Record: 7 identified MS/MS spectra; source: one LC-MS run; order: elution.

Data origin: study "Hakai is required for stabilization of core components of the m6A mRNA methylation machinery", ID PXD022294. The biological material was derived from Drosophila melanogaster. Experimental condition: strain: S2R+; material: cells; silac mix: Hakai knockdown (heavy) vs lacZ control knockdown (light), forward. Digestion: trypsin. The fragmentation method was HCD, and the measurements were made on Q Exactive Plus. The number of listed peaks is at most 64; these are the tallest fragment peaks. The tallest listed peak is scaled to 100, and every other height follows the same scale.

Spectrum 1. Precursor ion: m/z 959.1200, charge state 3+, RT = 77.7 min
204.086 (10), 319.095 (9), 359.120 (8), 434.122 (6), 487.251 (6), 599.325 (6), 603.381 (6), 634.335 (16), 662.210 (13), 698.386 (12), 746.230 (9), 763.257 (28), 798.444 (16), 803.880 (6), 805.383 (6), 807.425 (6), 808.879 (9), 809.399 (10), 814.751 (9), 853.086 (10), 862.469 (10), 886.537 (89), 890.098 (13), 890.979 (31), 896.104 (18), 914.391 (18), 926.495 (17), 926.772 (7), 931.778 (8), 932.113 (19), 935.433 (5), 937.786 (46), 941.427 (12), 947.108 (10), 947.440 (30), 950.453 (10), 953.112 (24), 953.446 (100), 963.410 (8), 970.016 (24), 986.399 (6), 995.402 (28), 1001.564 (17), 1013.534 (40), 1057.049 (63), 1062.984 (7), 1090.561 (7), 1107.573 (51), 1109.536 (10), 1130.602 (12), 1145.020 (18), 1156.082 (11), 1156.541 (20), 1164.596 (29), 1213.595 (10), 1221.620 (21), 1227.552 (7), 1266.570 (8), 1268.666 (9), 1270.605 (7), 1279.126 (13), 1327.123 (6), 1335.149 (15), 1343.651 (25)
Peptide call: [Acetyl]-M[Oxidation]EDNNTSSSAGGASIKHEDPSVTLTIR (0.99)
Mods: acetylation on the N-terminus and oxidation on M1; Mass error: +2.8 ppm; Share of listed intensity explained: 74%; Source protein: Mushroom-body expressed, isoform K (mub, M9NEH9); Measured neutral mass: 2874.338 Da; Order taken from the database: G12-A13, S14-I15, P20-V22, T23-R27
Explained peaks:
204.086 10 ?
319.095 9 b2
359.120 8 internal-EDN
434.122 6 b3
487.251 6 ?
599.325 6 ?
603.381 6 y5
634.335 16 y11^2+
662.210 13 b5
698.386 12 y12^2+
746.230 9 b6-NH3
763.257 28 b6
798.444 16 y14^2+
803.880 6 ?
805.383 6 ?
807.425 6 ?
808.879 9 ?
809.399 10 ?
814.751 9 y24^3+
853.086 10 y25^3+
862.469 10 y16^2+
886.537 89 y8
890.098 13 ?
890.979 31 y17^2+
896.104 18 y26^3+
914.391 18 ?
926.495 17 y18^2+
926.772 7 ?
931.778 8 ?
932.113 19 ?
935.433 5 ?
937.786 46 precursor-CH4SO^3+
941.427 12 ?
947.108 10 ?
947.440 30 ?
950.453 10 ?
953.112 24 precursor-H2O^3+
953.446 100 precursor-NH3^3+
963.410 8 ?
970.016 24 y19^2+
986.399 6 b19-H2O^2+
995.402 28 b19^2+
1001.564 17 y9
1013.534 40 y20^2+
1057.049 63 y21^2+
1062.984 7 ?
1090.561 7 ?
1107.573 51 y22^2+
1109.536 10 ?
1130.602 12 y10
1145.020 18 ?
1156.082 11 y23-NH3^2+
1156.541 20 ?
1164.596 29 y23^2+
1213.595 10 ?
1221.620 21 y24^2+
1227.552 7 ?
1266.570 8 ?
1268.666 9 ?
1270.605 7 y25-NH3^2+
1279.126 13 y25^2+
1327.123 6 ?
1335.149 15 y26-NH3^2+
1343.651 25 y26^2+

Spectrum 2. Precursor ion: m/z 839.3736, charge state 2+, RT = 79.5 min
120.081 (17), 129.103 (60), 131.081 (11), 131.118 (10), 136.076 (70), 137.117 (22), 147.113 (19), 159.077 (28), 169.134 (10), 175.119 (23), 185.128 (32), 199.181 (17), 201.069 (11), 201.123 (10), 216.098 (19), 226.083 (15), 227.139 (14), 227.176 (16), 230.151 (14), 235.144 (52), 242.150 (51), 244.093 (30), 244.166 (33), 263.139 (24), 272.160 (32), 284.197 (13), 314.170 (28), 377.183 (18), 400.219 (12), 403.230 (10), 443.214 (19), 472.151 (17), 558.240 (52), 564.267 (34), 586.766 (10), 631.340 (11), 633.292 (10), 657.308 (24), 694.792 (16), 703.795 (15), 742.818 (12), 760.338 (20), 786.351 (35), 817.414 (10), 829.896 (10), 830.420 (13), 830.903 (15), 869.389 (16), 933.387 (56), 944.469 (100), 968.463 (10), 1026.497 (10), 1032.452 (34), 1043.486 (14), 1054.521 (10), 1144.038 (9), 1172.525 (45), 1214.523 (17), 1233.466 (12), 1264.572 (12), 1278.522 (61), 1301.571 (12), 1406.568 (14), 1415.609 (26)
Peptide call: YVNEC[Nethylmaleimide]PTDEVVER (0.99)
Mods: N-ethylmaleimide on C5; Mass error: -1.5 ppm; Share of listed intensity explained: 29%; Source protein: Sosondowah, isoform G (sowah, B7Z0B0); Measured neutral mass: 1676.733 Da; Order taken from the database: Y1-V2, P6-D8, E9-V10, V11-E12
Explained peaks:
120.081 17 ?
129.103 60 ?
131.081 11 ?
131.118 10 ?
136.076 70 immonium Y
137.117 22 ?
147.113 19 ?
159.077 28 ?
169.134 10 ?
175.119 23 y1
185.128 32 ?
199.181 17 ?
201.069 11 ?
201.123 10 ?
216.098 19 ?
226.083 15 ?
227.139 14 ?
227.176 16 ?
230.151 14 ?
235.144 52 a2
242.150 51 ?
244.093 30 ?
244.166 33 ?
263.139 24 b2
272.160 32 ?
284.197 13 ?
314.170 28 ?
377.183 18 b3
400.219 12 ?
403.230 10 y3
443.214 19 internal-DEVV
472.151 17 internal-NEC[Nethylmaleimide]
558.240 52 ?
564.267 34 ?
586.766 10 y9^2+
631.340 11 y5
633.292 10 ?
657.308 24 ?
694.792 16 ?
703.795 15 ?
742.818 12 ?
760.338 20 ?
786.351 35 ?
817.414 10 ?
829.896 10 ?
830.420 13 ?
830.903 15 ?
869.389 16 ?
933.387 56 ?
944.469 100 y8
968.463 10 ?
1026.497 10 ?
1032.452 34 ?
1043.486 14 ?
1054.521 10 ?
1144.038 9 ?
1172.525 45 y9
1214.523 17 ?
1233.466 12 ?
1264.572 12 ?
1278.522 61 ?
1301.571 12 y10
1406.568 14 ?
1415.609 26 y11

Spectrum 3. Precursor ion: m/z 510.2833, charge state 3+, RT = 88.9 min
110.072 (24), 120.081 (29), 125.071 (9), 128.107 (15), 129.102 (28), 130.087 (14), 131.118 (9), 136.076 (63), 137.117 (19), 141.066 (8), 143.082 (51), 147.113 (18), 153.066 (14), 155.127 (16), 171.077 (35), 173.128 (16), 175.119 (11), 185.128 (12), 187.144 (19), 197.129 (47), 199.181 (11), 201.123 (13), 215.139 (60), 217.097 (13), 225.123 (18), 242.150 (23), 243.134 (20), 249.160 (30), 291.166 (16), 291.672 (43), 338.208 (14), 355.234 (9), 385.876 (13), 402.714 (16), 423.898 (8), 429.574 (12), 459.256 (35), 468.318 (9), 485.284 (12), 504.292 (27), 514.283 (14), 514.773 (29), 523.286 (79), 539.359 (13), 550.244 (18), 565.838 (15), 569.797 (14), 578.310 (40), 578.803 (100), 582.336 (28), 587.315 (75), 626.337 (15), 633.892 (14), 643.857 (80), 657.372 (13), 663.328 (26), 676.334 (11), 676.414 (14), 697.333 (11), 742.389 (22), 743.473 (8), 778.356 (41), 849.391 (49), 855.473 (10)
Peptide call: ELLQQLDRIEGSK (0.99)
Mods: none; Mass error: +1.6 ppm; Share of listed intensity explained: 42%; Source protein: Vacuolar protein sorting-associated protein 33A (car, Q9Y1I2); Measured neutral mass: 1527.828 Da; Order taken from the database: E1-L2, D7-E10, G11-S12
Explained peaks:
110.072 24 ?
120.081 29 ?
125.071 9 ?
128.107 15 ?
129.102 28 y1-H2O
130.087 14 y1-NH3
131.118 9 ?
136.076 63 ?
137.117 19 ?
141.066 8 ?
143.082 51 ?
147.113 18 y1
153.066 14 ?
155.127 16 ?
171.077 35 ?
173.128 16 ?
175.119 11 ?
185.128 12 ?
187.144 19 ?
197.129 47 ?
199.181 11 ?
201.123 13 ?
215.139 60 a2
217.097 13 ?
225.123 18 b2-H2O
242.150 23 ?
243.134 20 b2
249.160 30 ?
291.166 16 y3
291.672 43 ?
338.208 14 b3-H2O
355.234 9 internal-LLQ
385.876 13 ?
402.714 16 y7^2+
423.898 8 ?
429.574 12 y11^3+
459.256 35 y8^2+
468.318 9 ?
485.284 12 ?
504.292 27 ?
514.283 14 y9-H2O^2+
514.773 29 y9-NH3^2+
523.286 79 y9^2+
539.359 13 ?
550.244 18 ?
565.838 15 ?
569.797 14 ?
578.310 40 y10-H2O^2+
578.803 100 y10-NH3^2+
582.336 28 ?
587.315 75 y10^2+
626.337 15 ?
633.892 14 ?
643.857 80 y11^2+
657.372 13 ?
663.328 26 ?
676.334 11 ?
676.414 14 ?
697.333 11 ?
742.389 22 ?
743.473 8 ?
778.356 41 ?
849.391 49 ?
855.473 10 ?

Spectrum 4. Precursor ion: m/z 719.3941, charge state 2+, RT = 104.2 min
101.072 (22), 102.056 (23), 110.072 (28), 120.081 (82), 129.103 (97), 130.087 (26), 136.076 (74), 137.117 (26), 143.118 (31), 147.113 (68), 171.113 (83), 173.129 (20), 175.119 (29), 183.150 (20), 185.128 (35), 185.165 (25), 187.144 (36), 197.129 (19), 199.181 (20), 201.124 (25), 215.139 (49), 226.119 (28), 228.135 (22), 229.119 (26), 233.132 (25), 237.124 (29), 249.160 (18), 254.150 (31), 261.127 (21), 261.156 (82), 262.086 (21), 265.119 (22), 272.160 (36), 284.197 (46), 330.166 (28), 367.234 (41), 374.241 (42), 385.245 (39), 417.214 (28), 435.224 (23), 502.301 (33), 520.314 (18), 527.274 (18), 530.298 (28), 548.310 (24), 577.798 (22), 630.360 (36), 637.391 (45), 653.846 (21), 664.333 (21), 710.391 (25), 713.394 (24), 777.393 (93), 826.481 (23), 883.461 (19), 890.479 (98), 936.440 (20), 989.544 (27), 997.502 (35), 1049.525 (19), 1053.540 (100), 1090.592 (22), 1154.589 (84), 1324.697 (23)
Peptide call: IGLTYLM[Oxidation]QQLNK (0.99)
Mods: oxidation on M7; Mass error: +2.7 ppm; Share of listed intensity explained: 72%; Source protein: Nuclear autoantigenic sperm protein homolog (Nasp, Q9I7K6); Measured neutral mass: 1436.774 Da; Order taken from the database: none
Explained peaks:
101.072 22 immonium Q
102.056 23 ?
110.072 28 ?
120.081 82 ?
129.103 97 y1-H2O
130.087 26 y1-NH3
136.076 74 immonium Y
137.117 26 ?
143.118 31 a2
147.113 68 y1
171.113 83 b2
173.129 20 ?
175.119 29 ?
183.150 20 ?
185.128 35 ?
185.165 25 ?
187.144 36 internal-LT-CO
197.129 19 internal-LT-H2O
199.181 20 ?
201.124 25 ?
215.139 49 internal-LT
226.119 28 ?
228.135 22 internal-LN
229.119 26 ?
233.132 25 internal-LM[Oxidation]-CO
237.124 29 internal-TY-CO
249.160 18 ?
254.150 31 internal-GLT-H2O
261.127 21 internal-LM[Oxidation]
261.156 82 y2
262.086 21 ?
265.119 22 internal-TY
272.160 36 internal-GLT
284.197 46 b3
330.166 28 ?
367.234 41 b4-H2O
374.241 42 y3
385.245 39 b4
417.214 28 ?
435.224 23 internal-GLTY
502.301 33 y4
520.314 18 a5
527.274 18 y8^2+
530.298 28 b5-H2O
548.310 24 b5
577.798 22 y9^2+
630.360 36 y5
637.391 45 ?
653.846 21 y11-H2O^2+
664.333 21 ?
710.391 25 precursor-H2O^2+
713.394 24 y6-CH4SO
777.393 93 y6
826.481 23 y7-CH4SO
883.461 19 ?
890.479 98 y7
936.440 20 ?
989.544 27 y8-CH4SO
997.502 35 ?
1049.525 19 ?
1053.540 100 y8
1090.592 22 y9-CH4SO
1154.589 84 y9
1324.697 23 y11

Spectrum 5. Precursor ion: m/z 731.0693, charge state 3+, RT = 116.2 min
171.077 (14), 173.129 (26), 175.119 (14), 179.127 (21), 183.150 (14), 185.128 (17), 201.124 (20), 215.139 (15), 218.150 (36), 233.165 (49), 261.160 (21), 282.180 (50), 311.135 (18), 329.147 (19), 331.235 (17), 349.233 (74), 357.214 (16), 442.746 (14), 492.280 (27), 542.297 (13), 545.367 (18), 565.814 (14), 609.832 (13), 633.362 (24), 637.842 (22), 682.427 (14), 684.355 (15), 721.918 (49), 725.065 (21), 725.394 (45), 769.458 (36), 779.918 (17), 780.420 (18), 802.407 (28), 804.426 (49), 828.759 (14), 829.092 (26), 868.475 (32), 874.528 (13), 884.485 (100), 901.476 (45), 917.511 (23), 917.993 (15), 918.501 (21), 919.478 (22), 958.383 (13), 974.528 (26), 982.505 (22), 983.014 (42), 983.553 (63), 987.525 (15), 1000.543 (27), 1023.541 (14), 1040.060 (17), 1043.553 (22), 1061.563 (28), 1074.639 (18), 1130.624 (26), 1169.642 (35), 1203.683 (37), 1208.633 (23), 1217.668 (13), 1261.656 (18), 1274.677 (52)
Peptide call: KVEYINGLGSFVDSHTLLAK (0.99)
Mods: none; Mass error: +8.0 ppm; Share of listed intensity explained: 55%; Source protein: Thioredoxin reductase 1, mitochondrial (Trxr1, P91938); Measured neutral mass: 2190.186 Da; Order taken from the database: K1-V2, Y4-I5, N6-G7, T16-L17, A19-K20
Explained peaks:
171.077 14 ?
173.129 26 ?
175.119 14 ?
179.127 21 ?
183.150 14 ?
185.128 17 internal-LA
201.124 20 y2-NH3
215.139 15 internal-TL
218.150 36 y2
233.165 49 ?
261.160 21 ?
282.180 50 ?
311.135 18 ?
329.147 19 ?
331.235 17 y3
349.233 74 ?
357.214 16 b3
442.746 14 y8^2+
492.280 27 y9^2+
542.297 13 ?
545.367 18 y5
565.814 14 y10^2+
609.832 13 ?
633.362 24 b5
637.842 22 y12^2+
682.427 14 y6
684.355 15 ?
721.918 49 ?
725.065 21 precursor-H2O^3+
725.394 45 precursor-NH3^3+
769.458 36 y7
779.918 17 y15^2+
780.420 18 y15^2+ 13C
802.407 28 ?
804.426 49 b7
828.759 14 ?
829.092 26 ?
868.475 32 ?
874.528 13 ?
884.485 100 y8
901.476 45 ?
917.511 23 b8
917.993 15 y17^2+
918.501 21 y17^2+ 13C
919.478 22 ?
958.383 13 ?
974.528 26 b9
982.505 22 y18^2+
983.014 42 y18^2+ 13C
983.553 63 y9
987.525 15 b18^2+
1000.543 27 ?
1023.541 14 y19-NH3^2+
1040.060 17 ?
1043.553 22 b10-H2O
1061.563 28 b10
1074.639 18 ?
1130.624 26 y10
1169.642 35 ?
1203.683 37 ?
1208.633 23 b11
1217.668 13 ?
1261.656 18 ?
1274.677 52 y12

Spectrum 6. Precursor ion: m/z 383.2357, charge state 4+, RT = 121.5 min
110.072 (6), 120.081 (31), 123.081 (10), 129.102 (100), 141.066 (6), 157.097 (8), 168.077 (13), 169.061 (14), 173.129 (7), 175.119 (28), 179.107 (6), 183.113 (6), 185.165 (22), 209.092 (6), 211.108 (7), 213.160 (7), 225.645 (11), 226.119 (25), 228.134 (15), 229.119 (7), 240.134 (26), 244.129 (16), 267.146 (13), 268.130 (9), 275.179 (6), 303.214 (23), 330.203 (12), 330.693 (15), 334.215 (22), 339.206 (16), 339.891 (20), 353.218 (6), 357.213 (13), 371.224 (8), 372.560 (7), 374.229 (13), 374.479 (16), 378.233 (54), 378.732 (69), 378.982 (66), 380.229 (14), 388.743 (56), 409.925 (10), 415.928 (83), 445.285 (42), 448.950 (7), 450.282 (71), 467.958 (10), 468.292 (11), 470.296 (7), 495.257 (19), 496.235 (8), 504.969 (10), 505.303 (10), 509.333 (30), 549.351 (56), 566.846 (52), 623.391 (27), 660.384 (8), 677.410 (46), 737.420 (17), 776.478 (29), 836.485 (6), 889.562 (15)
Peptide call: QGVLDKIVQVFKR (0.99)
Mods: none; Mass error: +3.1 ppm; Share of listed intensity explained: 85%; Source protein: histidine--tRNA ligase (HisRS, Q8IQX8); Measured neutral mass: 1528.914 Da; Order taken from the database: none
Explained peaks:
110.072 6 ?
120.081 31 immonium F
123.081 10 ?
129.102 100 internal-GV-CO
141.066 6 ?
157.097 8 internal-GV
168.077 13 b2-H2O
169.061 14 b2-NH3
173.129 7 ?
175.119 28 y1
179.107 6 ?
183.113 6 ?
185.165 22 internal-VL-CO
209.092 6 ?
211.108 7 ?
213.160 7 internal-VL
225.645 11 y3^2+
226.119 25 ?
228.134 15 internal-VQ
229.119 7 internal-LD
240.134 26 ?
244.129 16 internal-DK
267.146 13 b3-H2O
268.130 9 b3-NH3
275.179 6 y4^2+
303.214 23 y2
330.203 12 ?
330.693 15 y5-NH3^2+
334.215 22 ?
339.206 16 y5^2+
339.891 20 y8^3+
353.218 6 ?
357.213 13 internal-LDK
371.224 8 ?
372.560 7 ?
374.229 13 ?
374.479 16 ?
378.233 54 y9^3+
378.732 69 precursor-H2O^4+
378.982 66 precursor-NH3^4+
380.229 14 b4-H2O
388.743 56 y6^2+
409.925 10 ?
415.928 83 y10^3+
445.285 42 y7^2+
448.950 7 y11^3+
450.282 71 y3
467.958 10 y12^3+
468.292 11 y12^3+ 13C
470.296 7 internal-LDKI
495.257 19 b5-H2O
496.235 8 b5-NH3
504.969 10 ?
505.303 10 ?
509.333 30 y8^2+
549.351 56 y4
566.846 52 y9^2+
623.391 27 y10^2+
660.384 8 y5-NH3
677.410 46 y5
737.420 17 b7-NH3
776.478 29 y6
836.485 6 b8-NH3
889.562 15 y7

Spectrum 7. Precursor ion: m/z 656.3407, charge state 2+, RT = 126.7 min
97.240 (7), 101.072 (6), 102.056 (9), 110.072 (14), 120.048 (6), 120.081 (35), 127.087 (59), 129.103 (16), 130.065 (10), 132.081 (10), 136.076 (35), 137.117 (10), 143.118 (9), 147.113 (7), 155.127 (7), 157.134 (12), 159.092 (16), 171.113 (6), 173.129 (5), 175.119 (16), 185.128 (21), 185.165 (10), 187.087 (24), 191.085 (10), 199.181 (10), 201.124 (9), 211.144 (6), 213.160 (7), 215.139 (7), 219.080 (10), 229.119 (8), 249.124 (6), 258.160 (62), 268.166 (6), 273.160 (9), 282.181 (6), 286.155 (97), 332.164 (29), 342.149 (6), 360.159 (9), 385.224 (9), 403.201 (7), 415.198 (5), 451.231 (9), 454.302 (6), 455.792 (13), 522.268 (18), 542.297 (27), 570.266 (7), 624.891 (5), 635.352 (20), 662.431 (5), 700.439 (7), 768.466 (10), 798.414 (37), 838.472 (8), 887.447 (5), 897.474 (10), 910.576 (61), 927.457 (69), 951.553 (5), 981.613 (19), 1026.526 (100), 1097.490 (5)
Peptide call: VWVEYLAFER (0.99)
Mods: none; Mass error: +0.7 ppm; Share of listed intensity explained: 53%; Source protein: RE67794p (Dmel\CG7246, Q9W397); Measured neutral mass: 1310.667 Da; Order taken from the database: V1-W2, F8-E9
Explained peaks:
97.240 7 ?
101.072 6 ?
102.056 9 immonium E
110.072 14 ?
120.048 6 ?
120.081 35 immonium F
127.087 59 ?
129.103 16 ?
130.065 10 ?
132.081 10 ?
136.076 35 immonium Y
137.117 10 ?
143.118 9 ?
147.113 7 ?
155.127 7 ?
157.134 12 internal-LA-CO
159.092 16 immonium W
171.113 6 ?
173.129 5 ?
175.119 16 y1
185.128 21 internal-LA
185.165 10 ?
187.087 24 ?
191.085 10 ?
199.181 10 ?
201.124 9 internal-VE-CO
211.144 6 ?
213.160 7 ?
215.139 7 ?
219.080 10 ?
229.119 8 internal-VE
249.124 6 ?
258.160 62 a2
268.166 6 ?
273.160 9 ?
282.181 6 ?
286.155 97 b2
332.164 29 ?
342.149 6 ?
360.159 9 ?
385.224 9 b3
403.201 7 ?
415.198 5 internal-WVE
451.231 9 y3
454.302 6 ?
455.792 13 ?
522.268 18 y4
542.297 27 ?
570.266 7 ?
624.891 5 ?
635.352 20 y5
662.431 5 ?
700.439 7 ?
768.466 10 ?
798.414 37 y6
838.472 8 ?
887.447 5 ?
897.474 10 ?
910.576 61 ?
927.457 69 y7
951.553 5 ?
981.613 19 ?
1026.526 100 y8
1097.490 5 ?